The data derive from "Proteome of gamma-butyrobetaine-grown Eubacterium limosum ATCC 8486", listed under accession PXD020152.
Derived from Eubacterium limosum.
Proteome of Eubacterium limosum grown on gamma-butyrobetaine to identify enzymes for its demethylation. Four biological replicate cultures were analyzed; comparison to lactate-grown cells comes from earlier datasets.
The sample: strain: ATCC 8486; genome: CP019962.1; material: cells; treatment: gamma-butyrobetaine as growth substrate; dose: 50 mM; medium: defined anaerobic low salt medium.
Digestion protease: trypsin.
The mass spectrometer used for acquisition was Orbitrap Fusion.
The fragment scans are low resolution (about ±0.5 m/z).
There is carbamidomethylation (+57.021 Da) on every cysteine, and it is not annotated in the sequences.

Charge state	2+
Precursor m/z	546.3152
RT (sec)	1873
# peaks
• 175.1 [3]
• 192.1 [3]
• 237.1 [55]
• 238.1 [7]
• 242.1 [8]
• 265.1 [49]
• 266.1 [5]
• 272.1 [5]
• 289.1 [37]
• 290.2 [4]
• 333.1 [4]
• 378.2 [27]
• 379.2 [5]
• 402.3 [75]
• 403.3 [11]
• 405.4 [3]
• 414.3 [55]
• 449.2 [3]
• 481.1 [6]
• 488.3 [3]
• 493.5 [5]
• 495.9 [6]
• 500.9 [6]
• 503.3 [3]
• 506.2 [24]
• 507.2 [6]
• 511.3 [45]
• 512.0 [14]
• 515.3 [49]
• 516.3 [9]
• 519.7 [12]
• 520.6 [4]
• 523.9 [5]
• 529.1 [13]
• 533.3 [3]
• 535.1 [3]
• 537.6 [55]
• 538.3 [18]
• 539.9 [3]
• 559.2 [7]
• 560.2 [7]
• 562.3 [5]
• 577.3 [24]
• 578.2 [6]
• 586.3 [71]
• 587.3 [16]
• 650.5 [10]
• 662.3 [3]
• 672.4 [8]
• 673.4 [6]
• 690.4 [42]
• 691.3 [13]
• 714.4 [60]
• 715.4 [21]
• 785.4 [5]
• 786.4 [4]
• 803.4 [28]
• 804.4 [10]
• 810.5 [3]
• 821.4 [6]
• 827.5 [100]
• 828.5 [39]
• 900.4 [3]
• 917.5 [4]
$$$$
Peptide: TYLQAILNR 0.99
Chemical formula: C49H82N14O14; Intensity explained: 81%; Backbone bonds with an ion: 8 of 8; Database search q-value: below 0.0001; Order not fixed by the main ion series: none
Labelled peaks: 827.5 (y7) | 402.3 (y3) | 586.3 (y5) | 714.4 (y6) | 537.6 (parent-H2O++) | 237.1 (a2) | 414.3 (y7++) | 515.3 (y4) | 265.1 (b2) | 690.4 (b6) | 828.5 (y7 isotope) | 289.1 (y2) | 803.4 (b7) | 378.2 (b3) | 577.3 (b5) | 506.2 (b4) | 715.4 (y6 isotope) | 587.3 (y5 isotope) | 691.3 (b6 isotope) | 403.3 (y3 isotope) | 804.4 (b7 isotope) | 516.3 (y4 isotope) | 672.4 (b6-H2O) | 559.2 (b5-H2O) | 578.2 (b5 isotope) | 507.2 (b4 isotope) | 495.9 (y8++) | 272.1 (y2-NH3) | 379.2 (b3 isotope) | 785.4 (b7-H2O) | 917.5 (b8) | 662.3 (a6) | 488.3 (b4-H2O) | 900.4 (b8-NH3) | 810.5 (y7-NH3) | 175.1 (y1)